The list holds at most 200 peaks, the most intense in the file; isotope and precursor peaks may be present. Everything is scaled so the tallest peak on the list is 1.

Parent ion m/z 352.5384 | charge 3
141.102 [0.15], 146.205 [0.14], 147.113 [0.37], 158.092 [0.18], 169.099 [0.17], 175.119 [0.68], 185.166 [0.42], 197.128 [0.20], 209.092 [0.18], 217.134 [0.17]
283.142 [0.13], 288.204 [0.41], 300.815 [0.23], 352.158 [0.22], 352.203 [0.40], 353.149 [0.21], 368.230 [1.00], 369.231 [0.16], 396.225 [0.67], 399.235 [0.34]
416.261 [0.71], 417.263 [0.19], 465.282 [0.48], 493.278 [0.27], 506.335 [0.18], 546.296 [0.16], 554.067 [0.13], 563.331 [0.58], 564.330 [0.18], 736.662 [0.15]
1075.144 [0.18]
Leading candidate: KN[Ammonia-loss]GIPFQLR [0.75]
Measured neutral mass: 1054.593 Da
Peak labels: 175.119 [y1]; 288.204 [y2]; 416.261 [y3]; 563.331 [y4]; 283.142 [b3]; 396.225 [b4]; 493.278 [b5]; 158.092 [y1-NH3]; 399.235 [y3-NH3]; 209.092 [b2-NH3]; 368.230 [a4]; 465.282 [a5]; 369.231 [a4 13C]; 417.263 [y3 13C]; 564.330 [y4 13C]

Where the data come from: Sampled organism(s): Rattus norvegicus. Recorded for this sample: strain: Sprague-Dawley; material: liver; treatment: disulfiram; dose: 100 mg/kg body weight; medium: standard diet; time: 12 weeks. The protein sample was treated with trypsin for digestion. Fragment spectra were generated by HCD and measured on Q Exactive.